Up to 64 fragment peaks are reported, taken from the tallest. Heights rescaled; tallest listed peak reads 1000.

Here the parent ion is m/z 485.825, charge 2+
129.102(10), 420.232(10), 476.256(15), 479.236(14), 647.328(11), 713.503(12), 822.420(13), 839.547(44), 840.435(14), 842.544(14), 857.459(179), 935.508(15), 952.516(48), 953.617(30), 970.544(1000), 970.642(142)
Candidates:
1) KEVRKVVL - fairly high
PTMs: none
Formula: C44H83N13O11
Calculated monoisotopic mass: 969.6335 Da
Explained intensity: 13%
Cleavages seen: 3 of 7
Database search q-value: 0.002
Protein: KRR1 small subunit processome component homolog (KRR1, Q13601)
Protein's organism: Homo sapiens
Precursor neutral mass: 969.635 Da
Residues whose order the peaks leave open: V3-V7
Interpreted peaks: 713.503: y6 | 842.544: y7 | 839.547: b7 | 970.642: p

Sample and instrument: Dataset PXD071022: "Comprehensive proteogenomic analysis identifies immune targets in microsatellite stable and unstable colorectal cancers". The sample was prepared from Homo sapiens. Sample conditions: material: primary tumor tissue (large intestine); clinical group: colorectal adenocarcinoma; extract: HLA class I peptides (W6/32 immunoprecipitation). Proteolytic digestion was not part of the sample preparation. The instrument was Orbitrap Ascend.